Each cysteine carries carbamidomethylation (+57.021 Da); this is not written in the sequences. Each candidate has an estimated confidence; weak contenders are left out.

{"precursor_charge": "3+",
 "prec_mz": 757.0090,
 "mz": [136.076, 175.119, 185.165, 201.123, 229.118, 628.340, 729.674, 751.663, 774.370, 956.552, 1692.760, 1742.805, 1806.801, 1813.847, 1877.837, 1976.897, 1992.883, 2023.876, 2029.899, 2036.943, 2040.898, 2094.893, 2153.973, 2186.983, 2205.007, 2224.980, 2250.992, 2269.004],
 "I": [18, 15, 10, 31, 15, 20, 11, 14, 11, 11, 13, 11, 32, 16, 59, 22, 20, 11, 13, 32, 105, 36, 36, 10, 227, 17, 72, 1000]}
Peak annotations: {"2269.004": "parent", "2040.898": "y19", "1877.837": "y18", "2153.973": "y20", "2094.893": "b20", "1806.801": "y17", "201.123": "a2", "1976.897": "y19-CH4SO", "136.076": "immonium Y", "1813.847": "y18-CH4SO", "229.118": "b2", "175.119": "y1", "1692.760": "y16", "2023.876": "y19-NH3", "1742.805": "y17-CH4SO"}
Interpretation: DLYANTVLSGGTTM[Oxidation]YPGIADR with a calcium ion in place of two protons (+37.947 Da) (unlocalised)
Posterior probability: 20%
Close rivals: DLYANTVLSGGTTM[Oxidation]YPGLADR plus a calcium ion in place of two protons (+37.947 Da), site not determined (confidence 20%)
These differ only by I and L, which have the same mass.

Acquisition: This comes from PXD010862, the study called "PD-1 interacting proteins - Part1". Biological source: Mus musculus. Sample details: material: CD4+ effector T cells; extract: Strep-Tactin affinity purification of PD-1 complexes. Protein cleavage by trypsin. The data come from Orbitrap Fusion Lumos. Note that fragments of known charge are reported as if singly charged.